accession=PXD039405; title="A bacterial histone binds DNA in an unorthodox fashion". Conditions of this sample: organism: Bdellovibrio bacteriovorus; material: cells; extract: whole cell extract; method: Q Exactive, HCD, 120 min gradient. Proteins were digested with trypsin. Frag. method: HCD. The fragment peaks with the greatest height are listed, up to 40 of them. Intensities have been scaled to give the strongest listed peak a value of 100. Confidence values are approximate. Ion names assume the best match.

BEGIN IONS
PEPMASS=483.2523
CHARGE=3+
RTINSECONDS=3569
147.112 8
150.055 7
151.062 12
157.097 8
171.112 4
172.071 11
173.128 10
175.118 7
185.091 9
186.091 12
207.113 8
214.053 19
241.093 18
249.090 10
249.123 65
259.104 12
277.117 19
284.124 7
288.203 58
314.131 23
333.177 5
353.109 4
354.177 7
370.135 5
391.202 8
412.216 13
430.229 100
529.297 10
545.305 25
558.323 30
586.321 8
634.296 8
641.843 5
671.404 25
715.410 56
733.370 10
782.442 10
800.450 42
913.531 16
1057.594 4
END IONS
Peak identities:
| m/z | ion |
|---|---|
| 147.112 | y1 |
| 172.071 | internal NG |
| 249.123 | a2 |
| 259.104 | b2-H2O |
| 277.117 | b2 |
| 284.124 | internal PGE |
| 333.177 | y3 |
| 412.216 | y4-H2O |
| 430.229 | y4 |
| 529.297 | y10 2+ |
| 558.323 | y5 |
| 586.321 | y11 2+ |
| 641.843 | y12-H2O 2+ |
| 671.404 | y6 |
| 782.442 | y7-H2O |
| 800.450 | y7 |
| 913.531 | y8 |
| 1057.594 | y10 |
Interpretation: FENGSIEIKPGEK
P(correct): 99%
Molecular formula: C64H102N16O22
Intensity explained: 54%
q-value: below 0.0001
Species: Bdellovibrio bacteriovorus
Neutral mass: 1446.735 Da